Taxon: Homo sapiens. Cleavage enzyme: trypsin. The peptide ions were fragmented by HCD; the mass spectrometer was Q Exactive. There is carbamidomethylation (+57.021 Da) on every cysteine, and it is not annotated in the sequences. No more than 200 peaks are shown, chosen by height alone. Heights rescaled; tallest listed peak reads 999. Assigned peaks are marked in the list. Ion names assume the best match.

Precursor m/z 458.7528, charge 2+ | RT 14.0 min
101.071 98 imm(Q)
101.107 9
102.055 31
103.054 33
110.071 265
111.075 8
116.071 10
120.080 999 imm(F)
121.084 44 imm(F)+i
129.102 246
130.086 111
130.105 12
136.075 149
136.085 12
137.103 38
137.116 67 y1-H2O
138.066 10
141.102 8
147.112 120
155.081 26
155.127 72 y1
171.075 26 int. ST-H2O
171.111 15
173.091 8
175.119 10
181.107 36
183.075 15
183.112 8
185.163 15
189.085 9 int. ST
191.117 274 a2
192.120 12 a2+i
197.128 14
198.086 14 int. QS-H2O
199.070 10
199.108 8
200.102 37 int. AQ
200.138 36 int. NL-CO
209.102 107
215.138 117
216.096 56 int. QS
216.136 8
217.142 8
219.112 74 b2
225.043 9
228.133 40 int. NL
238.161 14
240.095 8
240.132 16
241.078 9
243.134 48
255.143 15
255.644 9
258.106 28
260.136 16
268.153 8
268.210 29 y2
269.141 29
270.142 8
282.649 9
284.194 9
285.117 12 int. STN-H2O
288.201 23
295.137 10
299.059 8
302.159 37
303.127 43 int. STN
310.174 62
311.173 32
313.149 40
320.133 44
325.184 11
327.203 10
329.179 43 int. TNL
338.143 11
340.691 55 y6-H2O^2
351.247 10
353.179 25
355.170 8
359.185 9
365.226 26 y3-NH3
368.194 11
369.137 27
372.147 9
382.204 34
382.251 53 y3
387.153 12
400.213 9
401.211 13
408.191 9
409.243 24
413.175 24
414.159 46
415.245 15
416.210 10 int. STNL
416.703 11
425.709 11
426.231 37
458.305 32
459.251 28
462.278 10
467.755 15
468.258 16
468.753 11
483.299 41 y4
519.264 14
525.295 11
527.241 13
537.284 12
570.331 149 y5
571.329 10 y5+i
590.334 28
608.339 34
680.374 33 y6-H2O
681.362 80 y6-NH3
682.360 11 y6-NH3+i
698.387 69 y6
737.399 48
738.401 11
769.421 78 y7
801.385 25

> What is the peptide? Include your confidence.
FAQSTNLK(+8.01)
Assignment confidence: very high, 99%

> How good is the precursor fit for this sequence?
The mass error is +0.6 ppm, as the calculated m/z is 458.7525.

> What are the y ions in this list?
y1, y2, y3, y4, y5, y6 and y7.

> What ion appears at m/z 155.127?
mz=155.127; ion=y1; description=the last residue (K), charge 1+